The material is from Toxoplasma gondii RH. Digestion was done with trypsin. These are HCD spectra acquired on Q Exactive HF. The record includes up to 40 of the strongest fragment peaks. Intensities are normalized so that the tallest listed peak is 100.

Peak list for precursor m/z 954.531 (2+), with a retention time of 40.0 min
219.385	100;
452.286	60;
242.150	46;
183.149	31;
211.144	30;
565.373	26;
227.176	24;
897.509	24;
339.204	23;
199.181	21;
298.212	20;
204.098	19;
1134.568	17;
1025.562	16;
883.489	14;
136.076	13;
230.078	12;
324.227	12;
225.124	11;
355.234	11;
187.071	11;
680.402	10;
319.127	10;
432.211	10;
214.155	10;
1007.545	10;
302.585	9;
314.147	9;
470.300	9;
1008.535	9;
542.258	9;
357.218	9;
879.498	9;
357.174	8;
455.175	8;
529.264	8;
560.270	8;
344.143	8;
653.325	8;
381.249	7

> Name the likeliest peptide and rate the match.
1. IIAATIENAQPILQIDNA	confident

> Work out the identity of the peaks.
204.098: y(2) | 319.127: y(3) | 432.211: y(4) | 560.270: y(5) | 883.489: y(8) | 227.176: b(2) | 298.212: b(3) | 470.300: b(5) | 897.509: b(9) | 1025.562: b(10) | 187.071: y(2)-NH3 | 542.258: y(5)-H2O | 452.286: b(5)-H2O | 565.373: b(6)-H2O | 879.498: b(9)-H2O | 1008.535: b(10)-NH3 | 199.181: a(2) | 183.149: int(PI-CO) | 211.144: int(PI) | 214.155: int(LQ-CO) | 230.078: int(DN) | 242.150: int(LQ) | 314.147: int(NAQ) | 324.227: int(PIL) | 339.204: int(QPI) | 355.234: int(ILQ) | 680.402: int(PILQID)

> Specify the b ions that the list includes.
b2, b3, b5, b9 and b10.